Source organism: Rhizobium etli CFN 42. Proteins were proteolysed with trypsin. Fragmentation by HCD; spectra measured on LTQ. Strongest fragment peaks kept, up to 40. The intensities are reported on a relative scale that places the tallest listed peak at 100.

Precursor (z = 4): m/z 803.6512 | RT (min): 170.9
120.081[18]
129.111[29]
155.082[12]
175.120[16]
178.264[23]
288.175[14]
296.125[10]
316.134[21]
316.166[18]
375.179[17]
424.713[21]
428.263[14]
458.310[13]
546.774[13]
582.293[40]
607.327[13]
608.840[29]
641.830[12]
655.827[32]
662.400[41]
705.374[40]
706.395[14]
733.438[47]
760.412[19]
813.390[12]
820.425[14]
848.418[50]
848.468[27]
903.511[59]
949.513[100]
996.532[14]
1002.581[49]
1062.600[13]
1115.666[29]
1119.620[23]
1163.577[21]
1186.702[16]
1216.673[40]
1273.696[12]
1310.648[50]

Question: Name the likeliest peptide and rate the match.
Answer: HNVFGHGVPFAFPMSPDTGPGLTDAGFALVR (very strong)

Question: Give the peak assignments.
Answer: y1 175.120 | y4 458.310 | y6 662.400 | y7 733.438 | y8 848.468 | y9 949.513 | y10 1062.600 | y11 1119.620 | y12 1216.673 | y12^2 608.840 | y13 1273.696 | b7^2 375.179 | b8 848.418 | b8^2 424.713 | b10^2 546.774 | b11 1163.577 | b11^2 582.293 | b12 1310.648 | b12^2 655.827 | b15^2 813.390 | a8 820.425 | internal GP 155.082 | internal PMS 316.134 | internal PFA 316.166 | Imm-F 120.081